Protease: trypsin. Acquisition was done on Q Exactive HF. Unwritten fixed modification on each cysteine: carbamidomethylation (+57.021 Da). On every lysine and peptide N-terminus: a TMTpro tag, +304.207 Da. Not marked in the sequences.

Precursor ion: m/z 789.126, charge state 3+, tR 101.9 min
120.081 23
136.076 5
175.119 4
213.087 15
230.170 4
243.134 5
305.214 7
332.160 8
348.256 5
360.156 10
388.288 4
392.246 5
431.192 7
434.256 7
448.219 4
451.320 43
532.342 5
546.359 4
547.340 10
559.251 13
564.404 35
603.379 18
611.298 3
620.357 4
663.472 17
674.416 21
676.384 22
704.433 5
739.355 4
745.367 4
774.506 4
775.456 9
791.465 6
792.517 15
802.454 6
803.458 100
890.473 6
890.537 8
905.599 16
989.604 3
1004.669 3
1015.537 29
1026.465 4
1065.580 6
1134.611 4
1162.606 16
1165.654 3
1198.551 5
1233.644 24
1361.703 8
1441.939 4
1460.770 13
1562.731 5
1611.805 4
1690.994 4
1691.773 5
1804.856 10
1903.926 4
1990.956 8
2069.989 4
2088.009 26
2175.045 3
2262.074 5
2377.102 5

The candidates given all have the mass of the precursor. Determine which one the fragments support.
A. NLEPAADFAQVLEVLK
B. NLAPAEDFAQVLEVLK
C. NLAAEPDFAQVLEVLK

Candidate C, NLAAEPDFAQVLEVLK. b and y ions matched to peaks: 12 for A, 13 for B and 15 for C.

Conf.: 0.99
Fragment matches: 451.320 -> y1, 564.404 -> y2, 663.472 -> y3, 792.517 -> y4, 905.599 -> y5, 1004.669 -> y6, 532.342 -> b2, 603.379 -> b3, 674.416 -> b4, 803.458 -> b5, 1015.537 -> b7, 1162.606 -> b8, 1233.644 -> b9, 1361.703 -> b10, 1460.770 -> b11, 774.506 -> y4-H2O, 1134.611 -> a8, 213.087 -> int(PD), 243.134 -> int(LE), 360.156 -> int(PDF), 431.192 -> int(PDFA), 559.251 -> int(PDFAQ), 120.081 -> imm(F), 305.214 -> whole tag